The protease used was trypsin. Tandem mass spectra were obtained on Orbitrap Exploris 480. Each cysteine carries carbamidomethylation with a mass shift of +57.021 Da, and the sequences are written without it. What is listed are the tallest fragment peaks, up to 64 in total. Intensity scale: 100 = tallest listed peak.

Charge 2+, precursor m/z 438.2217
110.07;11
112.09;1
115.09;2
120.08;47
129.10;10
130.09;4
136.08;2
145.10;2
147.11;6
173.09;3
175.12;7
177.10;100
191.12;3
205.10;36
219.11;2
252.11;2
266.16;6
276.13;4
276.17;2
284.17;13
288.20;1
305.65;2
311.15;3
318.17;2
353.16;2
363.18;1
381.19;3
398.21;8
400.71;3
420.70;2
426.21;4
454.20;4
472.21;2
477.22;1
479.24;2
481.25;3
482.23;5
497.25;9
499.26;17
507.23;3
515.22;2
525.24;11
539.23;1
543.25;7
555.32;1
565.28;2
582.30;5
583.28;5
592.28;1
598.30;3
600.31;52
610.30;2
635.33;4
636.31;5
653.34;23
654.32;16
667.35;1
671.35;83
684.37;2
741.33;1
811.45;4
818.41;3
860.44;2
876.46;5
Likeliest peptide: GFATTNHK
How sure: secure, 99%
Could also be: none found
Modifications: none
Chemical formula: C38H58N12O12
Bond coverage: 7 of 7
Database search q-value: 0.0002
Specificity: one end was not made by the enzyme
Peaks accounted for:
110.07 → immonium H
120.08 → immonium F
129.10 → y1-H2O
130.09 → y1-NH3
145.10 → int. AT-CO
147.11 → y1
173.09 → int. AT
177.10 → a2
191.12 → int. FA-CO
205.10 → b2
219.11 → int. FA
252.11 → int. NH
266.16 → y2-H2O
276.13 → b3
284.17 → y2
353.16 → int. TNH
381.19 → y3-NH3
398.21 → y3
400.71 → y7-H2O²⁺
454.20 → int. TTNH
481.25 → y4-H2O
482.23 → y4-NH3
499.26 → y4
582.30 → y5-H2O
583.28 → y5-NH3
600.31 → y5
653.34 → y6-H2O
654.32 → y6-NH3
671.35 → y6
818.41 → y7